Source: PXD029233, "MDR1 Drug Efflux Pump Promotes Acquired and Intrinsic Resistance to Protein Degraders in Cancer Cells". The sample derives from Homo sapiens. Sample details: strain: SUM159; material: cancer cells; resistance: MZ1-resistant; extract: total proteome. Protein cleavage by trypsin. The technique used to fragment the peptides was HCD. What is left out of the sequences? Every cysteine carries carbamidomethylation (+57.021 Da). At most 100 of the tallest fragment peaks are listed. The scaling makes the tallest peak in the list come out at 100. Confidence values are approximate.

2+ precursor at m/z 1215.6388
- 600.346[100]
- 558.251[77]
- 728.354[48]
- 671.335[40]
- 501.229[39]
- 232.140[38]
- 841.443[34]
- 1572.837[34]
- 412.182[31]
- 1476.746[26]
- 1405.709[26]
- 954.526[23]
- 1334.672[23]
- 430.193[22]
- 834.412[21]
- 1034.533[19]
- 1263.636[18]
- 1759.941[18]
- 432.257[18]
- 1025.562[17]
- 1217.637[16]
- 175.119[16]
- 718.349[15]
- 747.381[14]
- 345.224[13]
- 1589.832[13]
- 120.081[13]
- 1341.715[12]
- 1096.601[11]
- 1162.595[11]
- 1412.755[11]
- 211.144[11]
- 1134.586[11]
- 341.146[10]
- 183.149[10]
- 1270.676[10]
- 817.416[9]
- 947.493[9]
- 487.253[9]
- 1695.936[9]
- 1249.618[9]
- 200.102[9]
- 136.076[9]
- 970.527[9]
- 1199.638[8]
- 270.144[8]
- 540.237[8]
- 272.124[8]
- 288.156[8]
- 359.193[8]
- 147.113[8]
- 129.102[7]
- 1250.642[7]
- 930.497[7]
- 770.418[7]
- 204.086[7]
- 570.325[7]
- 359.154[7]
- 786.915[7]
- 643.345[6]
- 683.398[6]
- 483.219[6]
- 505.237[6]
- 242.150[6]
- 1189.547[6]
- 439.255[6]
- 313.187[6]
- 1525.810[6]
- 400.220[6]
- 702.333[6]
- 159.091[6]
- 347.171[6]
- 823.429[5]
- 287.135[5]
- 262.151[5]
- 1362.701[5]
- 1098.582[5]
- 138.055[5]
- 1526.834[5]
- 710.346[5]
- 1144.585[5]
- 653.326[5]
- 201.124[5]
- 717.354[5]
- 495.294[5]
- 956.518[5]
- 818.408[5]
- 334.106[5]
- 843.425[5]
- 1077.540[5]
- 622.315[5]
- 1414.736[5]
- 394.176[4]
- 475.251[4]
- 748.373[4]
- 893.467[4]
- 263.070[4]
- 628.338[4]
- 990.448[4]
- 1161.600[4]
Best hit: (carb)-DLSAAGIGLLAAATQSLSM(ox)PASLGR (prob. 90%)
Elemental formula: C102H176N30O36S; Calculated mass: 2429.2584 Da; Matched intensity: 72%; Bonds covered: 22 of 24; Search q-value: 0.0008; Protein match: Matrin-3 (MATR3, P43243); Taxon: Homo sapiens; Precursor neutral mass: 2429.263 Da
Identified fragments:
  175.119 y1
  200.102 int AAG
  201.124 int LS
  232.140 y2
  242.150 int AGI
  270.144 int SLS-H2O
  272.124 b2
  287.135 int SAAG
  288.156 int SLS
  313.187 int AAGI
  341.146 b3-H2O
  345.224 y3
  359.154 b3
  412.182 b4-H2O
  430.193 b4
  432.257 y4
  483.219 b5-H2O
  501.229 b5
  540.237 b6-H2O
  558.251 b6
  600.346 y6
  643.345 a7
  653.326 b7-H2O
  671.335 b7
  710.346 b8-H2O
  728.354 b8
  747.381 y7
  770.418 y8-CH4SO
  823.429 b9-H2O
  834.412 y8
  841.443 b9
  947.493 y9
  954.526 b10
  956.518 y20-H2O(2+)
  970.527 y10-CH4SO
  1025.562 b11
  1034.533 y10
  1096.601 b12
  1098.582 y11-CH4SO
  1144.585 y11-H2O
  1162.595 y11
  1199.638 y12-CH4SO
  1263.636 y12
  1270.676 y13-CH4SO
  1334.672 y13
  1341.715 y14-CH4SO
  1405.709 y14
  1412.755 y15-CH4SO
  1476.746 y15
  1589.832 y16
  1695.936 y18-CH4SO
  1759.941 y18